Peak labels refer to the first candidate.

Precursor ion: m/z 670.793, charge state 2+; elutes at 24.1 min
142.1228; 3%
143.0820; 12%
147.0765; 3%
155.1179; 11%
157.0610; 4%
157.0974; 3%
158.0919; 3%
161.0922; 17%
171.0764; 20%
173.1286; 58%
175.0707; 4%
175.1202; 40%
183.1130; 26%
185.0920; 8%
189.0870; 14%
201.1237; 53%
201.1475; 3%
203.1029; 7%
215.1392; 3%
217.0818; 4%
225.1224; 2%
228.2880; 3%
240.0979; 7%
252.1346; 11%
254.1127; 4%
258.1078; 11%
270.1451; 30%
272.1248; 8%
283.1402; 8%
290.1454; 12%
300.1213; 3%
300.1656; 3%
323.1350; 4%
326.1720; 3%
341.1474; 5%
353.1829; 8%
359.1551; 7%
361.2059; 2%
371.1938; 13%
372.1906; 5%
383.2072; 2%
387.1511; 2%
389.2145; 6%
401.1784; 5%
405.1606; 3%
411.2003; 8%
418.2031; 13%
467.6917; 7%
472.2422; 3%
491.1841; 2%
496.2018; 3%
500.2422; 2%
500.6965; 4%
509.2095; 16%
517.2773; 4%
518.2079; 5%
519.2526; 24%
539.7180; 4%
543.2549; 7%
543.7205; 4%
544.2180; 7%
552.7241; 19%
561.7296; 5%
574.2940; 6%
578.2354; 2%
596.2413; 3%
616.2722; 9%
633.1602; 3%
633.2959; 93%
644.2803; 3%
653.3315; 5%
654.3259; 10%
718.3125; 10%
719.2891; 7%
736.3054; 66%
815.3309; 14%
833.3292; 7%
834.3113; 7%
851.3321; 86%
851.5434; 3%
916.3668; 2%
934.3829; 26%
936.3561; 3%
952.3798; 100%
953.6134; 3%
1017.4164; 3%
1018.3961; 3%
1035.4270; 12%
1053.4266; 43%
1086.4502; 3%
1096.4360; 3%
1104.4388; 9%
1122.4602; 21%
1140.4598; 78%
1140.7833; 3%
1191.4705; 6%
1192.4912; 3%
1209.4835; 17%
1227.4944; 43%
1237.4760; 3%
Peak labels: 147.0765 [internal SS-CO], 157.0610 [internal SS-H2O], 158.0919 [y1-NH3], 161.0922 [internal ST-CO], 171.0764 [internal ST-H2O], 173.1286 [a2], 175.0707 [internal SS], 175.1202 [y1], 183.1130 [b2-H2O], 185.0920 [internal TT-H2O], 189.0870 [internal ST], 201.1237 [b2], 203.1029 [internal TT], 217.0818 [internal TD], 270.1451 [b3-H2O], 290.1454 [y2], 371.1938 [b4-H2O], 401.1784 [y3-NH3], 405.1606 [internal STTD], 418.2031 [y3], 467.6917 [y8-H2O²⁺], 472.2422 [b5-H2O], 518.2079 [y9-H2O²⁺], 519.2526 [y4], 561.7296 [y10-H2O²⁺], 616.2722 [y5-NH3], 633.2959 [y5], 736.3054 [y6], 833.3292 [y7-H2O], 834.3113 [y7-NH3], 851.3321 [y7], 952.3798 [y8], 1053.4266 [y9], 1140.4598 [y10], 1209.4835 [y11-H2O], 1227.4944 [y11]
Best candidate: LSSTTDCNTQDR - firm, 99%
Theoretical neutral mass: 1339.5674 Da
Explained intensity: 71%
Backbone bonds with an ion: 11 of 11
Order not fixed by the main ion series: none

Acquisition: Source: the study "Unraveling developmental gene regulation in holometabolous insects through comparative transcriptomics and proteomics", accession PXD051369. The sample material stems from Bombyx mori. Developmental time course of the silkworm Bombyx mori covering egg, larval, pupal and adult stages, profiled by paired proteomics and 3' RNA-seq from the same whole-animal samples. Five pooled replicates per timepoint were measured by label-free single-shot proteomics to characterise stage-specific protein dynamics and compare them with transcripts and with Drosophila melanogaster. Conditions of this sample: material: whole animal; time: egg, freshly laid (white); stage: egg. The protease used was trypsin. The instrument in this experiment was Orbitrap Exploris 480; ions were fragmented by HCD.